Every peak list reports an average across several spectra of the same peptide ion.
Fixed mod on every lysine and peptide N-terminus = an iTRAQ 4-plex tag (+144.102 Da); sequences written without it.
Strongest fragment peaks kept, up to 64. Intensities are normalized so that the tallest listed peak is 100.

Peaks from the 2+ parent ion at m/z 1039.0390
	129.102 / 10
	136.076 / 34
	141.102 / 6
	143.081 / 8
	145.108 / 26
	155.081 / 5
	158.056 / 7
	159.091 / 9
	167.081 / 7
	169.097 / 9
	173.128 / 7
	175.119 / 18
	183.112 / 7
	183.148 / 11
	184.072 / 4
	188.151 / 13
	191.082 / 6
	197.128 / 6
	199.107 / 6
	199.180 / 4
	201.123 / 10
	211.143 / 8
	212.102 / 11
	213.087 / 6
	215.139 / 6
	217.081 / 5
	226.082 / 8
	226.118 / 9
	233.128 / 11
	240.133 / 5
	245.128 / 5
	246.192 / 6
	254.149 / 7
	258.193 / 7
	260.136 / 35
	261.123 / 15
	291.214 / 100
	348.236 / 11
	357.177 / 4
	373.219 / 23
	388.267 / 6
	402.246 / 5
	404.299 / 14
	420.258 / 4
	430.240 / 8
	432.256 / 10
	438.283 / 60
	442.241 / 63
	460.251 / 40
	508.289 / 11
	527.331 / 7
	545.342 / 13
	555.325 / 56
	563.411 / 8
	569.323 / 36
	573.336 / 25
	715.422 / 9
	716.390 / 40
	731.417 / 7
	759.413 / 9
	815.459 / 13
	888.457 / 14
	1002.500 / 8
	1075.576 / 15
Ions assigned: 291.21 -> y1+ +K | 438.28 -> y2+ +F | 569.32 -> y3+ +M | 716.39 -> y4+ +F | 815.46 -> y5+ +V | 1075.58 -> y7+ +PY | 260.14 -> b1+ +D | 373.22 -> b2+ +L | 460.25 -> b3+ +S | 573.34 -> b4+ +L | 759.41 -> b5+ +W | 888.46 -> b6+ +E | 1002.50 -> b7+ +N | 442.24 -> b3-H2O+ | 555.33 -> b4-H2O+ | 432.26 -> a3+ | 545.34 -> a4+ | 731.42 -> a5+ | 173.13 -> internal-LS-CO | 183.11 -> internal-LS-H2O | 201.12 -> internal-LS | 212.10 -> internal-NP | 233.13 -> internal-PY-CO | 261.12 -> internal-PY | 136.08 -> imm Y | 159.09 -> imm W | 145.11 -> tag ion
Likeliest peptide: DLSLWENPYVFMFK, very strong, 99%
Intensity explained: 71%
Order taken from the database: P8-Y9

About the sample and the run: The sample derives from Plasmodium falciparum. Fragmentation method: HCD.